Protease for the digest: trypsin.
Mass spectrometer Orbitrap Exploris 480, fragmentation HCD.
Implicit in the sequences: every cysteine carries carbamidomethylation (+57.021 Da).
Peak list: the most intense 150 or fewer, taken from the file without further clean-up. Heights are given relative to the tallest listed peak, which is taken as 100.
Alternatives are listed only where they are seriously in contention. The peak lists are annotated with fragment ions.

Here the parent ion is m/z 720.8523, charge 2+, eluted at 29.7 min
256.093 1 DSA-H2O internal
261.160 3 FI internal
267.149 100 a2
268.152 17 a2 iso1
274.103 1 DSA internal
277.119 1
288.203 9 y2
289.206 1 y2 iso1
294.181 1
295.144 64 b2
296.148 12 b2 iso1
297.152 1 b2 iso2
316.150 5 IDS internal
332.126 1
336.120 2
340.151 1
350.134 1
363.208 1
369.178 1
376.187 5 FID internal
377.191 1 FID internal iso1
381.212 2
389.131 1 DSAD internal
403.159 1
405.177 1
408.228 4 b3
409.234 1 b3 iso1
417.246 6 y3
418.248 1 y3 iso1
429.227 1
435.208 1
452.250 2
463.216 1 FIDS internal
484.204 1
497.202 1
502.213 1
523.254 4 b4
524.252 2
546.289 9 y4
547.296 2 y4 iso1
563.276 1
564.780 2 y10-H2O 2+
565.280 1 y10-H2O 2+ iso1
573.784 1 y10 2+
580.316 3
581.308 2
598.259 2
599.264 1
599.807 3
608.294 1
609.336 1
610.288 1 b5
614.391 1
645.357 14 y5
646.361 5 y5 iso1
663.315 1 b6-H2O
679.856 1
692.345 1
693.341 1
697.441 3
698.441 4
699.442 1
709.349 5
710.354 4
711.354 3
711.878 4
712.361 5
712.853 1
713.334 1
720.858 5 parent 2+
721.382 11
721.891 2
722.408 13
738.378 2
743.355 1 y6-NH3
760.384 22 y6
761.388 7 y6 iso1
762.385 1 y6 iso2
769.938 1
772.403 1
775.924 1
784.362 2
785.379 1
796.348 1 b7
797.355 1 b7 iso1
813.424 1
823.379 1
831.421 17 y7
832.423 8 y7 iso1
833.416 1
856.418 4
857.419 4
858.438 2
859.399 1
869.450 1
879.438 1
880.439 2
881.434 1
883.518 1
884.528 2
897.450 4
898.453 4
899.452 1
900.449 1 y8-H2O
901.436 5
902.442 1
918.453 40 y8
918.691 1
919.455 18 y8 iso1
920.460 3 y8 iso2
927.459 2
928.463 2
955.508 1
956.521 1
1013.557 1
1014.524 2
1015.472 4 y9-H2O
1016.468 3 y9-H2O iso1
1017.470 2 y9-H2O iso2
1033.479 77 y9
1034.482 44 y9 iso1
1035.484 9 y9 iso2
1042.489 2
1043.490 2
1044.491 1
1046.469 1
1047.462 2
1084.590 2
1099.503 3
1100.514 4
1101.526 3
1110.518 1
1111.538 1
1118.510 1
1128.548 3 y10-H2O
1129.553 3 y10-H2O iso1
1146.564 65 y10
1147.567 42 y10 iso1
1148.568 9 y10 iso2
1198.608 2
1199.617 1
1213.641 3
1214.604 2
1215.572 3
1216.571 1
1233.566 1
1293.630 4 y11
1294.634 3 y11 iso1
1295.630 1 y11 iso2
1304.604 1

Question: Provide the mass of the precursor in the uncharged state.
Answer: 1439.690 Da, where the mass equals 2 times (m/z − 1.00728).

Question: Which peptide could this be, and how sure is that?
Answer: FFIDSADVEEIR
Probability: 0.99
Apparently also in the isolation window: SVPHFTDLYGDAFEQAYAK, 3+, precursor 720.34. Ions: y3 381.212, y4 452.250, y6 709.349, b7 784.362, y7 856.418, b8 897.450, y8 927.459, y9 1042.489, y10 1099.503